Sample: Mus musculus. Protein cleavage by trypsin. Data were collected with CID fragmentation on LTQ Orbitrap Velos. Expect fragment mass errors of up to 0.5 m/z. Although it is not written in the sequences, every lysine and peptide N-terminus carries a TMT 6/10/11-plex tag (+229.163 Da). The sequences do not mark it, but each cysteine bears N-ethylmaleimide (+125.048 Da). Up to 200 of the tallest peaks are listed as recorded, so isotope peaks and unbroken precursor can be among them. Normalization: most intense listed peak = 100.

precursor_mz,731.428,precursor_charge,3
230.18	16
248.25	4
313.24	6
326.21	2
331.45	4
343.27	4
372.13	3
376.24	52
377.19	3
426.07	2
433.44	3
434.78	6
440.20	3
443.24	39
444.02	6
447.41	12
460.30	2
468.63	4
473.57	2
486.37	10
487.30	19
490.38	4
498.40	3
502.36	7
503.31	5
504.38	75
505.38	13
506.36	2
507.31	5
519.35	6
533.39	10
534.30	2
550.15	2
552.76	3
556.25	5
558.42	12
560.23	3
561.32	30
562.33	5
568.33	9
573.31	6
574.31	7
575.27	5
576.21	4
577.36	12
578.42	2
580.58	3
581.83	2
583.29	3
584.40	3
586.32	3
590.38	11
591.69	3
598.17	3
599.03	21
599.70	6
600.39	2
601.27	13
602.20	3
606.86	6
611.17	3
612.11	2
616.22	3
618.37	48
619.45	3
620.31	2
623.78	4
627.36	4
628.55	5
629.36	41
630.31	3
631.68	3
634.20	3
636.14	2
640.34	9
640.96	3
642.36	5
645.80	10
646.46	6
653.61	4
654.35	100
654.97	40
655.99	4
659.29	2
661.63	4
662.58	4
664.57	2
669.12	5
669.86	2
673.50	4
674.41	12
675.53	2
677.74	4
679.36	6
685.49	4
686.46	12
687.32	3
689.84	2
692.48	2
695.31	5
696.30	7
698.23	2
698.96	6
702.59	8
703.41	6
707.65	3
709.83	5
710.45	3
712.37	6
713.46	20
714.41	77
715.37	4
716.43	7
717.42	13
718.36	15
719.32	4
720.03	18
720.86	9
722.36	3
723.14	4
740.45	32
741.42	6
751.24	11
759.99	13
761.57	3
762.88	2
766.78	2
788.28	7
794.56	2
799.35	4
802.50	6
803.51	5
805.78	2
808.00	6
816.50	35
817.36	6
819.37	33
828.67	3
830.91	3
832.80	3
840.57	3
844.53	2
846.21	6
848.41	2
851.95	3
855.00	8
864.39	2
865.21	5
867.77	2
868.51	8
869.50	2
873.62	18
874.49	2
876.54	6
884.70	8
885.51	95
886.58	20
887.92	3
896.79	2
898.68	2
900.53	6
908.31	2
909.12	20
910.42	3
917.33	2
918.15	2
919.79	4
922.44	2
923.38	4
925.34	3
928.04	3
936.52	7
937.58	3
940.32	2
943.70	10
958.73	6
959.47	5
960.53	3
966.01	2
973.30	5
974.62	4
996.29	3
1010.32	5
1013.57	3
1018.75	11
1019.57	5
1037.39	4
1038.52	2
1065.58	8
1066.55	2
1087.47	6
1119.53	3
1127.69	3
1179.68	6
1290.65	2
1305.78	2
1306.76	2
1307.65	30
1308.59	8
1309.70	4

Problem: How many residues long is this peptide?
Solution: The peptide has 15 residues.

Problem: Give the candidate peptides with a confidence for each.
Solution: IHFLPVENQPNLNAK
Estimated probability: 99%

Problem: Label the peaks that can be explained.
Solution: 376.24 y1, 447.41 y2, 561.32 y3, 674.41 y4, 885.51 y6, 443.24 y6²⁺, 1013.57 y7, 1127.69 y8, 343.27 b1, 627.36 b3, 740.45 b4, 936.52 b6, 1065.58 b7, 533.39 b7²⁺, 1179.68 b8, 590.38 b8²⁺, 1307.65 b9, 654.35 b9²⁺, 759.99 b11²⁺, 816.50 b12²⁺, 873.62 b13²⁺, 909.12 b14²⁺, 868.51 y6-NH3, 645.80 b9-NH3²⁺ or b9-H2O²⁺, 718.36 y11-NH3²⁺ or y11-H2O²⁺, 377.19 y1 13C, 562.33 y3 13C, 675.53 y4 13C, 741.42 b4 13C, 869.50 y6-NH3 13C, 886.58 y6 13C, 937.58 b6 13C, 1066.55 b7 13C, 1308.59 b9 13C

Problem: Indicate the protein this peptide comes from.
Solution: Polyamine-transporting ATPase 13A3 (Atp13a3, Q5XF89), residues 86 to 100.

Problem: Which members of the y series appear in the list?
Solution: y1, y2, y3, y4, y6, y7 and y8.